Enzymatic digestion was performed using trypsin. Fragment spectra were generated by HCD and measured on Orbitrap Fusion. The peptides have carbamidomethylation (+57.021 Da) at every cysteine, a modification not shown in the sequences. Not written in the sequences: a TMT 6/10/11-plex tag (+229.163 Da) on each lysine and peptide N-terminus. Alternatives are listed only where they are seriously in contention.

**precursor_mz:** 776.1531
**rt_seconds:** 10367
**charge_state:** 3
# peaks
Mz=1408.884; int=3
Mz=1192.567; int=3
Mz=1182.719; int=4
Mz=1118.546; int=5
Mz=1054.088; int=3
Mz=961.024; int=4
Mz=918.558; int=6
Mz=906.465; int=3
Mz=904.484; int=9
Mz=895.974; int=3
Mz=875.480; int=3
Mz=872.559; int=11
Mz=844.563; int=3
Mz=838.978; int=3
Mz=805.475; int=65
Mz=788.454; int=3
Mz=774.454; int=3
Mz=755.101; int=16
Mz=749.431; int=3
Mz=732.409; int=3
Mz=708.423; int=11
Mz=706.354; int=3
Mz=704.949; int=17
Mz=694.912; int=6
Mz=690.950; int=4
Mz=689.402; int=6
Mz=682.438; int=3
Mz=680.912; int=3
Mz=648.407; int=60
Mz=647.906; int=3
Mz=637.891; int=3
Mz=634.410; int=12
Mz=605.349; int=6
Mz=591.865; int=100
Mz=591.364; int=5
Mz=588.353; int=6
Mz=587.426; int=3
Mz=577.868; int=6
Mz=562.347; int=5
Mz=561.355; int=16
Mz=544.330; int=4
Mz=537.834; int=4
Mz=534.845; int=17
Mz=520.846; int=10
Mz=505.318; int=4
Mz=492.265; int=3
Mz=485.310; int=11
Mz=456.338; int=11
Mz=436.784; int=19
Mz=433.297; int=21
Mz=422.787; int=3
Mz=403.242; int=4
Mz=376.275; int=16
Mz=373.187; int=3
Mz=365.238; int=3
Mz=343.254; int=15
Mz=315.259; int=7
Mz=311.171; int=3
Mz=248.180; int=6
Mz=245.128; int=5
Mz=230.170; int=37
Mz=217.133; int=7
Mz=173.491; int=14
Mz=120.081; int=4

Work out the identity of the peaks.
376.275 -> y1 | 433.297 -> y2 | 561.355 -> y3 | 708.423 -> y4 | 805.475 -> y5 | 403.242 -> y5++ | 918.558 -> y6 | 587.426 -> b1 | 872.559 -> b4 | 436.784 -> b4++ | 485.310 -> b5++ | 534.845 -> b6++ | 1182.719 -> b7 | 591.865 -> b7++ | 648.407 -> b8++ | 1408.884 -> b9 | 704.949 -> b9++ | 544.330 -> y3-NH3 | 788.454 -> y5-NH3 | 844.563 -> a4 | 217.133 -> int. PF-CO | 245.128 -> int. PF | 311.171 -> int. PVN | 373.187 -> int. PFQ | 120.081 -> immonium F | 230.170 -> intact tag

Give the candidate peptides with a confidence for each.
{"KVGEPVNLLIPFQGK": "99%"}

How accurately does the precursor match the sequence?
Expected m/z 776.1537; deviation -0.8 ppm.

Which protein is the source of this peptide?
Myosin-binding protein C, cardiac-type (A0A8D1JYK6), residues 1171 to 1185 (other genes whose proteins hold it: 26).

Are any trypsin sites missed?
1, located after K1.

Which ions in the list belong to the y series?
y1, y2, y3, y4, y5 and y6.